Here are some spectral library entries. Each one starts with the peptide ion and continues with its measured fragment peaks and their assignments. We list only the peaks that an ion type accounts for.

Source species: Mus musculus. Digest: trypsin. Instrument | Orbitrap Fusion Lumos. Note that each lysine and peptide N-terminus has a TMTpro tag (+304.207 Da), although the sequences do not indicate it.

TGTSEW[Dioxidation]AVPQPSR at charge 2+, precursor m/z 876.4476
175.119;0.30 [y1]
185.092;0.07 [int(PS)]
226.118;0.19 [int(PQ)]
305.214;0.18 [tag ion]
342.177;0.48 [y3-NH3]
359.204;0.19 [y3]
406.262;0.18 [b1]
564.331;0.11 [b3]
567.288;0.26 [y5-NH3]
584.314;0.61 [y5]
683.383;0.15 [y6]
754.422;0.14 [y7]
780.404;0.11 [b5]
955.462;1.00 [y8-NH3]
972.490;0.17 [y8]
998.475;0.26 [b6]
1041.510;0.12 [a7]
1069.511;0.37 [b7]
1101.527;0.07 [y9]
1140.587;0.09 [a8]
1168.580;0.35 [b8]
1188.564;0.11 [y10]
1346.631;0.22 [y12]
Confidence: very likely, 90%

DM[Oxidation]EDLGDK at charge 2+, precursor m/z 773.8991
305.214;0.28 [tag ion]
392.245;0.25 [a1]
420.241;0.60 [b1]
451.319;1.00 [y1]
566.344;0.17 [y2]
623.368;0.46 [y3]
632.319;0.17 [b3-CH4SO]
736.451;0.65 [y4]
747.346;0.68 [b4-CH4SO]
811.343;0.30 [b4]
851.475;0.18 [y5]
860.431;0.19 [b5-CH4SO]
924.430;0.12 [b5]
980.519;0.11 [y6]
1032.478;0.46 [b7-CH4SO]
1063.555;0.31 [y7-CH4SO]
1096.475;0.30 [b7]
1127.555;0.09 [y7]
Confidence: near certain, 99%